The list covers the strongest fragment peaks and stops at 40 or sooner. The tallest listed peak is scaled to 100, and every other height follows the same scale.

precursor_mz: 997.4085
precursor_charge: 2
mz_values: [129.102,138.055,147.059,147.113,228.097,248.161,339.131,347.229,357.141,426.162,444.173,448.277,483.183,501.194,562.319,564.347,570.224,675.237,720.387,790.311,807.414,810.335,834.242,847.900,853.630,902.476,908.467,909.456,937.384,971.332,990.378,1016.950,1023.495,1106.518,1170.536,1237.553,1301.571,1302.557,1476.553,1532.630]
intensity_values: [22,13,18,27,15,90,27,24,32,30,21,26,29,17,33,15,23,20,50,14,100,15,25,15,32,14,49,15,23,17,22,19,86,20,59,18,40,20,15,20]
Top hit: ESGTSGC[Propionamide]MM[Oxidation]DTSGTNTVTK
Estimated confidence: moderate, 75%
Other possibilities: something else, very low, 25%
Measured neutral mass: 1992.802 Da
Peak assignments: y1-H2O at 129.102; y1 at 147.113; y2 at 248.161; y3 at 347.229; b4-H2O at 357.141; b5-H2O at 444.173; y4 at 448.277; b6-H2O at 501.194; y5 at 562.319; b7-H2O at 675.237; y7 at 720.387; y8 at 807.414; y15++ at 810.335; y9 at 908.467; b9 at 971.332; y10 at 1023.495; y11 at 1170.536; y12 at 1301.571; y14 at 1532.630

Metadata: Biological source: Trypanosoma brucei. The study asks which proteins lie close to the flagellar tip protein CARP3, which is needed for social motility and tsetse fly salivary gland colonization in Trypanosoma brucei. Sample conditions: material: cells; time: bloodstream form. Proteins were cut into peptides with trypsin. Data acquired on Q Exactive. These are deconvoluted peaks, so an ion of higher charge, the precursor included, can appear at its 1+ m/z.